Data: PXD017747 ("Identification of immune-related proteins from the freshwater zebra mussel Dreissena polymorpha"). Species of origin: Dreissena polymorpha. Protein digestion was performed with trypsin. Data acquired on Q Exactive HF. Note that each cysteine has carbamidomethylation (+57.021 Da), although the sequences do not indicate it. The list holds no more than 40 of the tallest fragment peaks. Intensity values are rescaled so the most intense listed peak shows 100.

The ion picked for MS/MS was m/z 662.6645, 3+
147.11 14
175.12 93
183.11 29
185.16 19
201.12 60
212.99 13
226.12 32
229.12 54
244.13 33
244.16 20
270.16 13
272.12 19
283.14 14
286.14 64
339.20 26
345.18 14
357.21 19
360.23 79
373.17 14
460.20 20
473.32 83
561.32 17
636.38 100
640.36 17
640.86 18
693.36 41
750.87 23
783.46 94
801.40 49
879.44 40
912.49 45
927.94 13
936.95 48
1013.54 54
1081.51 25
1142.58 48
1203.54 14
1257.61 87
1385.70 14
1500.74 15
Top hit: IDGVTDKDETEFYLGKR (confident)
PTMs: none | Formula: C87H136N22O31 | Theoretical neutral mass: 1984.9742 Da | Mass error: -1.3 ppm | Share of listed intensity explained: 82% | Bond coverage: 15 of 16
Marked peaks: y1 = 175.12 | a2 = 201.12 | b2 = 229.12 | internal-DK = 244.13 | internal-DGV = 272.12 | b3 = 286.14 | internal-TDK = 345.18 | y3 = 360.23 | internal-KDE = 373.17 | internal-TDKD = 460.20 | y4 = 473.32 | y5 = 636.38 | y11(2+) = 693.36 | y12(2+) = 750.87 | y6 = 783.46 | y13(2+) = 801.40 | y15(2+) = 879.44 | y7 = 912.49 | y16-H2O(2+) = 927.94 | y16(2+) = 936.95 | y8 = 1013.54 | y9 = 1142.58 | b11 = 1203.54 | y10 = 1257.61 | y11 = 1385.70 | y12 = 1500.74